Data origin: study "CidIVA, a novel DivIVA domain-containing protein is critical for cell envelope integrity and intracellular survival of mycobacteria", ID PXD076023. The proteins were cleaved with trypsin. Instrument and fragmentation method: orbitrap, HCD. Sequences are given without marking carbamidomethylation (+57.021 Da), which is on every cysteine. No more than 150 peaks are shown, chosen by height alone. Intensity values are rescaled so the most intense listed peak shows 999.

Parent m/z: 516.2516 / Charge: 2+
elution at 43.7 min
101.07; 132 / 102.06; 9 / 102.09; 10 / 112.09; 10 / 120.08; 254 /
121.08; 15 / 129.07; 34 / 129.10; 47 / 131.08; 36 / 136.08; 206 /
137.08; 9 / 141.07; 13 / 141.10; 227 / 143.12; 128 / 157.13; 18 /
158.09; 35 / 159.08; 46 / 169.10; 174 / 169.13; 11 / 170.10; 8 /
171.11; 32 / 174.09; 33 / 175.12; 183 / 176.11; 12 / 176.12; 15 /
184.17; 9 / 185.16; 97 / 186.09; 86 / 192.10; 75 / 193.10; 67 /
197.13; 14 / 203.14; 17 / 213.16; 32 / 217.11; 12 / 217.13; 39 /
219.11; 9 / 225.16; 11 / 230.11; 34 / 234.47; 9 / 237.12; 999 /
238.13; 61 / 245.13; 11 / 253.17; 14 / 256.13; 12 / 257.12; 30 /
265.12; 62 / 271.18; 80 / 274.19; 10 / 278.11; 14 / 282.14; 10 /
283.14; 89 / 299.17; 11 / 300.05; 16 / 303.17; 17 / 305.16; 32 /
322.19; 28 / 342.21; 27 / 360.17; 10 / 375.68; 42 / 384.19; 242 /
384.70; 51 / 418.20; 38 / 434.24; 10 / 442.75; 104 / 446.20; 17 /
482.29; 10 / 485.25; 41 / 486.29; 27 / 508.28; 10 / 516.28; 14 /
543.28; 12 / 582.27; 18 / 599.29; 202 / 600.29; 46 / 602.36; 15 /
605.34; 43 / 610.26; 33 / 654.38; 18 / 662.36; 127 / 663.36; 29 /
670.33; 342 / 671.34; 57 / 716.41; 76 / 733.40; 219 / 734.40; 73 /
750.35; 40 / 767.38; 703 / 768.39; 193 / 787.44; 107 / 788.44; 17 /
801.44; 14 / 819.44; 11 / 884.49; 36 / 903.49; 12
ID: TYPANYFR 99%
Calculated monoisotopic mass: 1030.4872 Da
Mass error: +1.4 ppm
Matched intensity: 66%
Bond coverage: 6 of 7
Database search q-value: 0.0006
Order not fixed by the main ion series: T1-Y2
Peak labels:
m/z 112.09: R-NH3 immonium
m/z 120.08: F immonium
m/z 121.08: F immonium 13C
m/z 136.08: Y immonium
m/z 137.08: Y immonium 13C
m/z 141.10: internal PA-CO
m/z 158.09: y1-NH3
m/z 169.10: internal PA
m/z 170.10: internal PA 13C
m/z 175.12: y1
m/z 176.12: y1 13C
m/z 186.09: internal AN
m/z 237.12: a2
m/z 238.13: a2 13C
m/z 265.12: b2
m/z 278.11: internal NY
m/z 283.14: internal PAN
m/z 305.16: y2-NH3
m/z 322.19: y2
m/z 375.68: y6-NH3²⁺
m/z 384.19: y6²⁺
m/z 384.70: y6²⁺ 13C
m/z 446.20: internal YPAN
m/z 485.25: y3
m/z 582.27: y4-NH3
m/z 599.29: y4
m/z 600.29: y4 13C
m/z 670.33: y5
m/z 671.34: y5 13C
m/z 750.35: y6-NH3
m/z 767.38: y6
m/z 768.39: y6 13C